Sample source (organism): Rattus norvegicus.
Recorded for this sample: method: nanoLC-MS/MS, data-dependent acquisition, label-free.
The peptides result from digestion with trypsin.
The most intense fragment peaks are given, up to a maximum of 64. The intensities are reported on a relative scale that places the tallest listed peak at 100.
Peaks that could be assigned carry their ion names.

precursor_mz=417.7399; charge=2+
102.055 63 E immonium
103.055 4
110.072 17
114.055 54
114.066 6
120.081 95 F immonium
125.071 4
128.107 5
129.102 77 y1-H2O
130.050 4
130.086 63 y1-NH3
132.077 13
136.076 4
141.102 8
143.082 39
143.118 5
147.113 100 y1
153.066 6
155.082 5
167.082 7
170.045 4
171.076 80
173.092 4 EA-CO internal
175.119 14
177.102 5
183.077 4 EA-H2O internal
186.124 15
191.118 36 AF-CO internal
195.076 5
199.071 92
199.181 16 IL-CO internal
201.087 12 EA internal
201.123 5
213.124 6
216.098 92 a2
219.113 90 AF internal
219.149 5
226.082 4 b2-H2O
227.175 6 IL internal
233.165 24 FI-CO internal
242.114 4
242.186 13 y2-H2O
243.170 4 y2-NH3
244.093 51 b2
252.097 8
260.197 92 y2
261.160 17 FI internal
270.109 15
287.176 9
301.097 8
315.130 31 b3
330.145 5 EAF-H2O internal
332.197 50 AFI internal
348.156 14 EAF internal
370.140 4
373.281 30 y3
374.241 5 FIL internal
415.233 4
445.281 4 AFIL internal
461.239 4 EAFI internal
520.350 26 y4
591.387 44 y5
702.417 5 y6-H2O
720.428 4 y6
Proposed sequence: (cam)-GEAFILK
Reliability: strong, 90%
Lower-ranked matches: none
Mods: carbamidomethylation on the N-terminus; Elemental formula: C39H63N9O11; Error: +0.6 ppm; Share of listed intensity explained: 70%; Bond coverage: 6 of 6; Neutral mass: 833.465 Da; Residues the ladder does not order: none